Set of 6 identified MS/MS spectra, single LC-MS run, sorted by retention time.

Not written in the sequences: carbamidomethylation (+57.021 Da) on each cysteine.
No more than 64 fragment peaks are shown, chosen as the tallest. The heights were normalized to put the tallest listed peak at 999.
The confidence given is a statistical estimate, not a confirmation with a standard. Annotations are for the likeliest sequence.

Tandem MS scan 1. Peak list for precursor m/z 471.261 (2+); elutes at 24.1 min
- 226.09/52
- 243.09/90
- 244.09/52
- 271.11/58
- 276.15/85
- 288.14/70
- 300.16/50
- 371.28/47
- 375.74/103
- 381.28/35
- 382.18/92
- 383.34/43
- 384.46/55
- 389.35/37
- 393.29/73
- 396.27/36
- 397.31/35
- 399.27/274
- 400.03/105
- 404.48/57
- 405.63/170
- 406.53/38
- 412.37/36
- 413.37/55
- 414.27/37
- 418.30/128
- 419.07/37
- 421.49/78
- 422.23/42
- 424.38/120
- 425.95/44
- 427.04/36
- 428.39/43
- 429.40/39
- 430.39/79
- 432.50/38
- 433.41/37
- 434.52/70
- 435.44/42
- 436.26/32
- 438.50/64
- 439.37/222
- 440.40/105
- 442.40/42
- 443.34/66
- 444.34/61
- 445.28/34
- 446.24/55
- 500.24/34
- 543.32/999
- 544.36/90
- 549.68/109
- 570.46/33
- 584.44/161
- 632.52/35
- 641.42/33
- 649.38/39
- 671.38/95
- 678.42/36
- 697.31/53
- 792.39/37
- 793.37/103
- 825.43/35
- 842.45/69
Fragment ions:
- a(3), 243.09
- b(3), 271.11
- y(2), 276.15
- b(4)-18, 381.28
- b(4)-17, 382.18
- y(3), 389.35
- b(4), 399.27
- y(4), 446.24
- y(5), 543.32
- y(5) 13C, 544.36
- b(7)-17, 649.38
- y(6), 671.38
- y(8)-17, 825.43
- y(8), 842.45
Top candidate: VGNQPGITR
Probability: 99%
Matched intensity: 39% | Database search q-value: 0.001 | Taxon: Mesomycoplasma hyopneumoniae

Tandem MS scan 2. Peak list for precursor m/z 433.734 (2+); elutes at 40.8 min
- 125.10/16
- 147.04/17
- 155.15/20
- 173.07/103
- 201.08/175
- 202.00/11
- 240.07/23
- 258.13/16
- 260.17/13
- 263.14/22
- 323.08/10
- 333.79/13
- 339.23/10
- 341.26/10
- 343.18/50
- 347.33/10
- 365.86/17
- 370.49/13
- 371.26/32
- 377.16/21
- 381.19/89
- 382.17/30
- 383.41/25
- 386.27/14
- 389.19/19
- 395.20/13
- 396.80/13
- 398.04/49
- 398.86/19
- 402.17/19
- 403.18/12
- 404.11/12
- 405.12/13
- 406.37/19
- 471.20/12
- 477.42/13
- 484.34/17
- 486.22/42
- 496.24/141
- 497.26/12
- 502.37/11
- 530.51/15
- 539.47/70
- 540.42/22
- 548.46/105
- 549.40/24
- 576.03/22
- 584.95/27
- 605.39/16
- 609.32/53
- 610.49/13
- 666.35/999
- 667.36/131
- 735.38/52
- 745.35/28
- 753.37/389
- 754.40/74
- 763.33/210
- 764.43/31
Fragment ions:
- a(2), 173.07
- b(2), 201.08
- a(4), 343.18
- b(4), 371.26
- y(7)^2, 377.16
- y(3), 381.19
- y(3) 13C, 382.17
- b(5), 486.22
- y(4), 496.24
- y(4) 13C, 497.26
- y(5), 609.32
- y(5) 13C, 610.49
- y(6), 666.35
- y(6) 13C, 667.36
- y(7)-18, 735.38
- y(7), 753.37
- y(7) 13C, 754.40
Top candidate: LSGIDYAK
Probability: 99%
Matched intensity: 69% | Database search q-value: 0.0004 | Taxon: Mesomycoplasma hyopneumoniae

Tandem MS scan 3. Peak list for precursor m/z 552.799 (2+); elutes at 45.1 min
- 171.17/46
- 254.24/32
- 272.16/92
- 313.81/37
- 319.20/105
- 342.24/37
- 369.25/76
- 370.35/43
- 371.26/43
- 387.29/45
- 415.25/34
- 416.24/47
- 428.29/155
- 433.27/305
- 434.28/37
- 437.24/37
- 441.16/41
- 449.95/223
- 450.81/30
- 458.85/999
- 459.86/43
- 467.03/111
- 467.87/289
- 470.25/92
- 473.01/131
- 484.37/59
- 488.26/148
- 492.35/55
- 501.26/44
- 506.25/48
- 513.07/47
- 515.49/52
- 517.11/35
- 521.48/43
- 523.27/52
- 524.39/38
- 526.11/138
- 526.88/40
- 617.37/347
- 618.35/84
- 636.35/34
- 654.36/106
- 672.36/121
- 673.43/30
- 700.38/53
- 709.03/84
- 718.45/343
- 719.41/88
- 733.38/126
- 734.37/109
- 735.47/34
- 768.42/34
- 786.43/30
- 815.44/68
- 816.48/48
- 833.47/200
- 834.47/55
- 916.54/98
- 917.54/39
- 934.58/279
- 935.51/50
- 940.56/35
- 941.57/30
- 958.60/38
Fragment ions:
- b(2), 171.17
- b(3)-18, 254.24
- b(3), 272.16
- y(3), 319.20
- b(4)-18, 369.25
- b(4), 387.29
- y(4)-18, 415.25
- y(4)-17, 416.24
- y(4), 433.27
- y(4) 13C, 434.28
- y(9)-18^2, 458.85
- y(9)^2, 467.87
- b(5)-18, 470.25
- b(5), 488.26
- y(6), 617.37
- y(6) 13C, 618.35
- b(7)-18, 654.36
- b(7), 672.36
- b(7) 13C, 673.43
- y(7)-18, 700.38
- y(7), 718.45
- y(7) 13C, 719.41
- b(8)-18, 768.42
- b(8), 786.43
- y(8)-18, 815.44
- y(8), 833.47
- y(8) 13C, 834.47
- y(9)-18, 916.54
- y(9), 934.58
- y(9) 13C, 935.51
- b(10)-18, 940.56
- b(10), 958.60
Top candidate: GLTDTALNTAK
Probability: 99%
Matched intensity: 68% | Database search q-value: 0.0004 | Taxon: Mesomycoplasma hyopneumoniae

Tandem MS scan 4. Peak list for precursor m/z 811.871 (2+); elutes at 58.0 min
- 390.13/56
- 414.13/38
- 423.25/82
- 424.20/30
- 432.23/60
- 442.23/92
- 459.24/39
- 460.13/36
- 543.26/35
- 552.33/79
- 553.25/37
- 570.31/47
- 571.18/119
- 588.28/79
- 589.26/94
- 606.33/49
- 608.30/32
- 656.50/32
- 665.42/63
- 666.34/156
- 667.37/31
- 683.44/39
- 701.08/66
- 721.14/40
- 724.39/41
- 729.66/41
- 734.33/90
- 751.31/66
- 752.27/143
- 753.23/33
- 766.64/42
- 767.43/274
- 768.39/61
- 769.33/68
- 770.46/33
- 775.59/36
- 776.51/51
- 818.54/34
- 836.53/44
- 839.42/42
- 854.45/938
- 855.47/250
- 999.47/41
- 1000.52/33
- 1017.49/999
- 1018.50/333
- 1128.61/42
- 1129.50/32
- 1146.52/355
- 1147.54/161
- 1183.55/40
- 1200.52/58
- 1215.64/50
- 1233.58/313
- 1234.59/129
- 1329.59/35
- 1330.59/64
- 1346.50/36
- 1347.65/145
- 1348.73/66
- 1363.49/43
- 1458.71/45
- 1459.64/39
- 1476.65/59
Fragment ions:
- b(4), 390.13
- y(3), 423.25
- y(3) 13C, 424.20
- b(5)-18, 459.24
- y(4), 552.33
- y(4) 13C, 553.25
- b(6)-18, 588.28
- b(6)-17, 589.26
- b(6), 606.33
- y(5), 666.34
- y(5) 13C, 667.37
- b(7)-18, 751.31
- b(7)-17, 752.27
- b(7)-17 13C, 753.23
- y(6), 767.43
- y(6) 13C, 768.39
- b(7), 769.33
- b(7) 13C, 770.46
- b(8)-17, 839.42
- y(7), 854.45
- y(7) 13C, 855.47
- y(8)-18, 999.47
- y(8), 1017.49
- y(8) 13C, 1018.50
- y(9)-18, 1128.61
- y(9), 1146.52
- y(9) 13C, 1147.54
- b(11)-17, 1183.55
- b(11), 1200.52
- y(10)-18, 1215.64
- y(10), 1233.58
- y(10) 13C, 1234.59
- y(11)-18, 1329.59
- y(11)-17, 1330.59
- b(12)-17, 1346.50
- y(11), 1347.65
- y(11) 13C, 1348.73
- b(12), 1363.49
- b(13), 1476.65
Top candidate: FGANSEYSTNEYIK
Probability: 99%
Matched intensity: 82% | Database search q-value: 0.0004 | Taxon: Mesomycoplasma hyopneumoniae

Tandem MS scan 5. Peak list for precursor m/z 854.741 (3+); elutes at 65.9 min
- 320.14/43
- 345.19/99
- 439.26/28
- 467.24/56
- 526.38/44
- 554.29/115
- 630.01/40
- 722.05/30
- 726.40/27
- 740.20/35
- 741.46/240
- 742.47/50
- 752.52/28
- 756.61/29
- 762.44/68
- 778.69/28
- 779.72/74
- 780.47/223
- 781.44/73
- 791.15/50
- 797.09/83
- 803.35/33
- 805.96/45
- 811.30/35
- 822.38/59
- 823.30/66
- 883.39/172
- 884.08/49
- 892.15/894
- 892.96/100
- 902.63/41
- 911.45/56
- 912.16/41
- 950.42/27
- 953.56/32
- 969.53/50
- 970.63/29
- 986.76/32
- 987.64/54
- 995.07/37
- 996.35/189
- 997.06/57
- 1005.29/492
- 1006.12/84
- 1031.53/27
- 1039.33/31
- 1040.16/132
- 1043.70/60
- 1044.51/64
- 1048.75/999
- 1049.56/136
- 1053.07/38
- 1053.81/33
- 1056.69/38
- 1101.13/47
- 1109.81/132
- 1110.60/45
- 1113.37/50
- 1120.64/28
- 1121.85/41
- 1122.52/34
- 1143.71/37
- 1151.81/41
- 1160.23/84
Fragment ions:
- b(3), 320.14
- y(3), 345.19
- b(4), 467.24
- b(5), 554.29
- y(14)^2, 722.05
- y(7), 741.46
- y(7) 13C, 742.47
- b(7), 780.47
- b(7) 13C, 781.44
- y(17)-17^2 or y(17)-18^2, 883.39
- y(17)^2, 892.15
- b(17)^2, 911.45
- y(9), 969.53
- y(9) 13C, 970.63
- y(19)^2, 1005.29
- y(20)^2, 1048.75
- b(20)^2, 1053.07
- y(10), 1056.69
- b(21)^2, 1109.81
- b(10), 1120.64
- y(11), 1143.71
- b(22)^2, 1160.23
Top candidate: GVYFSPEPQDQGNSSNNPSVITPK
Probability: 90%
Matched intensity: 64% | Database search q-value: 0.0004 | Taxon: Mesomycoplasma hyopneumoniae

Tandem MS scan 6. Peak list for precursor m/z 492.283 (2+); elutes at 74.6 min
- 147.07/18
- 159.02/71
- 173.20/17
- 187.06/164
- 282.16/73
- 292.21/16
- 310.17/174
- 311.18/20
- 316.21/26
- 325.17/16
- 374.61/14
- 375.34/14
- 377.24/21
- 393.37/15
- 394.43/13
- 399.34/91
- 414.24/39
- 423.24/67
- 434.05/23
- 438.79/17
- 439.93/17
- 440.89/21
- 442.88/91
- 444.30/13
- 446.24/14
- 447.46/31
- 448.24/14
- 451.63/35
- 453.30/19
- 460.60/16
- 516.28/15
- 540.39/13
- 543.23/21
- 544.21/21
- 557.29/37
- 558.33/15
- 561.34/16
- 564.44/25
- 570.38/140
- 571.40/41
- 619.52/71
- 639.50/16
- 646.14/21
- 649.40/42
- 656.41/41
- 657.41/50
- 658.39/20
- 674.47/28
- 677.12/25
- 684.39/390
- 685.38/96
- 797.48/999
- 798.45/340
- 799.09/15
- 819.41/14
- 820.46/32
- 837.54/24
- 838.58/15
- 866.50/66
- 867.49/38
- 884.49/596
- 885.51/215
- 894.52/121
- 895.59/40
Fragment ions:
- a(2), 159.02
- b(2), 187.06
- b(3)-18, 282.16
- y(2), 310.17
- y(6)^2, 399.34
- b(4), 414.24
- y(3), 423.24
- y(7)^2, 442.88
- b(5)-18, 543.23
- b(5)-17, 544.21
- y(4), 570.38
- y(4) 13C, 571.40
- b(6)-18, 656.41
- b(6)-17, 657.41
- b(6)-17 13C, 658.39
- b(6), 674.47
- y(5), 684.39
- y(5) 13C, 685.38
- y(6), 797.48
- y(6) 13C, 798.45
- b(7)-17, 820.46
- b(7), 837.54
- b(7) 13C, 838.58
- y(7)-18, 866.50
- y(7), 884.49
- y(7) 13C, 885.51
Top candidate: VSLNFIYK
Probability: 99%
Matched intensity: 81% | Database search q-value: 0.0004 | Taxon: Mesomycoplasma hyopneumoniae

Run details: The study's record names Mesomycoplasma hyopneumoniae 232 and Mycoplasma feriruminatoris. Sample conditions: strain: 232; material: cells; medium: Hayflick medium without glucose with 0.5% sodium pyruvate; time: 48 h growth. Proteins were digested with trypsin. The measurements used LTQ Orbitrap Velos as the mass spectrometer and CID for fragmentation. Low-resolution MS/MS; allow 0.5 m/z on fragment masses.